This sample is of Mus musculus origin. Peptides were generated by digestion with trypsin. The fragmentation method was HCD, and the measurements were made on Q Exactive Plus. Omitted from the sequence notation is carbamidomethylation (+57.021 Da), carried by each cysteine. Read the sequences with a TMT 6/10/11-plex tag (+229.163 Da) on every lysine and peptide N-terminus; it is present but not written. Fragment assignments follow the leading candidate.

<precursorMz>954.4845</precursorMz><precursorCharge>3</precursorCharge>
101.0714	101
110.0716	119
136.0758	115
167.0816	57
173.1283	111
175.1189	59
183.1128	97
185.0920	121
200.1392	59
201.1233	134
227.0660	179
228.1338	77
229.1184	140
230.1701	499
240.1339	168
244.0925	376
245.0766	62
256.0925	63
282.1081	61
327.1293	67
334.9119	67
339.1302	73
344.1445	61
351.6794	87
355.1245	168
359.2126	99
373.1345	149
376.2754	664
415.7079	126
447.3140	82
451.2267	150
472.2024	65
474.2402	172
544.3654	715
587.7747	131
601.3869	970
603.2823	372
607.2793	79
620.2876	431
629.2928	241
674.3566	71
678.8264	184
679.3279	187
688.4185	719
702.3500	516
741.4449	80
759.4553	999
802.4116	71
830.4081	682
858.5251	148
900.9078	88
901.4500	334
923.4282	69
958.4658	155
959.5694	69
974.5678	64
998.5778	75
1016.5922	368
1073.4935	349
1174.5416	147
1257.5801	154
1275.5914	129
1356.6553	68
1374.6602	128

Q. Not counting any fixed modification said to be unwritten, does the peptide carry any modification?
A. No.

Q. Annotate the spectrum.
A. 376.28 -> y1+ | 447.31 -> y2+ | 544.37 -> y3+ | 601.39 -> y4+ | 688.42 -> y5+ | 759.46 -> y6+ | 858.53 -> y7+ | 959.57 -> y8+ | 1016.59 -> y9+ | 359.21 -> b1+ | 474.24 -> b2+ | 603.28 -> b3+ | 702.35 -> b4+ | 830.41 -> b5+ | 901.45 -> b6+ | 958.47 -> b7+ | 1073.49 -> b8+ | 1174.54 -> b9+ | 1275.59 -> b10+ | 1374.66 -> b11+ | 741.44 -> y6-H2O+ | 998.58 -> y9-H2O+ | 1257.58 -> b10-H2O+ | 1356.66 -> b11-H2O+ | 674.36 -> a4+ | 802.41 -> a5+ | 173.13 -> int. TV-CO | 183.11 -> int. TV-H2O | 200.14 -> int. VQ-CO | 201.12 -> int. TV | 227.07 -> int. DE-H2O | 228.13 -> int. VQ | 229.12 -> int. EV | 244.09 -> int. DQ | 245.08 -> int. DE | 344.14 -> int. DEV | 355.12 -> int. EDQ-H2O | 373.13 -> int. EDQ | 472.20 -> int. DEVQ | 101.07 -> imm. Q | 230.17 -> cleaved tag

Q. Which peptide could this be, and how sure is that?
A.
1. EDEVQAGDTTVEDQVGTVASGPAK (0.99)